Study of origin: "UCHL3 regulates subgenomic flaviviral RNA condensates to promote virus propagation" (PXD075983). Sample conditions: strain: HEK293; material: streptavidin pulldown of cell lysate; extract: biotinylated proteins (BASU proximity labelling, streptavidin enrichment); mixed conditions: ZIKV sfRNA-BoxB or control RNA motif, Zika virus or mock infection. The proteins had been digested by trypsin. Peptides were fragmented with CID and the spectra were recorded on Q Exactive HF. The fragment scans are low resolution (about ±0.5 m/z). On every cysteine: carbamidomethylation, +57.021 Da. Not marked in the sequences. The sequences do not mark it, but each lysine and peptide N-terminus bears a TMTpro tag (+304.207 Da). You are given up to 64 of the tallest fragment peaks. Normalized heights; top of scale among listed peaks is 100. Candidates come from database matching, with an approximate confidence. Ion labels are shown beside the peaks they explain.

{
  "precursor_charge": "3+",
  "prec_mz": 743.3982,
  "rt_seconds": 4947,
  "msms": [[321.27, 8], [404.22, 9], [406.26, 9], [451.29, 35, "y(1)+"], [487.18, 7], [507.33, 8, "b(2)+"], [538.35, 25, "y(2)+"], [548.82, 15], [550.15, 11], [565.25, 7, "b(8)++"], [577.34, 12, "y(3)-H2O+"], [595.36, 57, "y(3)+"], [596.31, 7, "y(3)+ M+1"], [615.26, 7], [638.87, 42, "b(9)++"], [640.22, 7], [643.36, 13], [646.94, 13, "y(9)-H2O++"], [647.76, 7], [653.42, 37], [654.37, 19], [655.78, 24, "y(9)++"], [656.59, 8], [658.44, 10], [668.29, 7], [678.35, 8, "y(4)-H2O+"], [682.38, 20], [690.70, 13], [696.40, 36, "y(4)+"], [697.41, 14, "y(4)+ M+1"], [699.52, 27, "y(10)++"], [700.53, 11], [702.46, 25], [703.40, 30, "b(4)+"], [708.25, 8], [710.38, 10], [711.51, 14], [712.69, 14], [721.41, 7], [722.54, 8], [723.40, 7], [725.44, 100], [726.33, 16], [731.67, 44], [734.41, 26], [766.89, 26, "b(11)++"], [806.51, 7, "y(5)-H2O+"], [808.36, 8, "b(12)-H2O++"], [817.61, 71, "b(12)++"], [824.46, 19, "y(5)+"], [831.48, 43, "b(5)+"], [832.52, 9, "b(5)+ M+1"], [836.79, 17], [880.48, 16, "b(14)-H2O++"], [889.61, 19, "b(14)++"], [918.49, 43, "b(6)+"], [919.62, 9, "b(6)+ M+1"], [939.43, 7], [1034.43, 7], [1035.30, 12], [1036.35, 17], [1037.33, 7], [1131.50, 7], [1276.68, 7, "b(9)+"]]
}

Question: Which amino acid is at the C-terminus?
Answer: Lysine [K].

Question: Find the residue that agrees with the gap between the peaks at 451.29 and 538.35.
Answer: The spacing of 87.06 matches serine (S), whose residue mass is 87.03.

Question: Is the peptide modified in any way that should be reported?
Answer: No, there is none to report.

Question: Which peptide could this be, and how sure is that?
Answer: DSPVQSPNFQQTGSK
How sure: 99%

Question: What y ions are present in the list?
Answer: y1, y2, y3, y4, y5, y9 and y10.